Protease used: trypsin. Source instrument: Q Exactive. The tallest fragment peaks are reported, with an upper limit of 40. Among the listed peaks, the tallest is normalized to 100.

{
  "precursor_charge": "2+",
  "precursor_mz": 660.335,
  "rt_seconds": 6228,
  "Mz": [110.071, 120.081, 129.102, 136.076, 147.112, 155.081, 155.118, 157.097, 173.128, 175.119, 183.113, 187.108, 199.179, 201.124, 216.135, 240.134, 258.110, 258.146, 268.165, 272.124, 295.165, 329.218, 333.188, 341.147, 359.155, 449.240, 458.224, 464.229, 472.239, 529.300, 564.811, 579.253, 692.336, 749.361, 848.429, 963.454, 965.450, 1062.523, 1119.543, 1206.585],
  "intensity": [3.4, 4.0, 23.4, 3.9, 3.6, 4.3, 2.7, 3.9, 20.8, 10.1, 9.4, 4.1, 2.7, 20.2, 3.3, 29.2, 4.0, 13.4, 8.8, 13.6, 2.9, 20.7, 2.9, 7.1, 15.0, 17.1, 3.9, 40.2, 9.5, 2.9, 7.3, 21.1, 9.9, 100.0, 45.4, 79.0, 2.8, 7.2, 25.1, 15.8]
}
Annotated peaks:
int(GV-CO) 129.102
int(GV) 157.097
a2+ 173.128
y1+ 175.119
b2-H2O+ 183.113
b2+ 201.124
b3-H2O+ 240.134
b3+ 258.146
int(GVD) 272.124
y3+ 333.188
int(SGVD) 359.155
y4+ 464.229
b5+ 472.239
y5+ 579.253
y6+ 692.336
y7+ 749.361
y8+ 848.429
y9+ 963.454
y10+ 1062.523
y11+ 1119.543
y12+ 1206.585
Proposed peptides:
1) LSGVDVGIDMGTR: 0.99
Mods: none
Molecular formula: C54H94N16O20S
Matched intensity: 82%
Bonds covered: 11 of 12
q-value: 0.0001
Residues the ladder does not order: G11-T12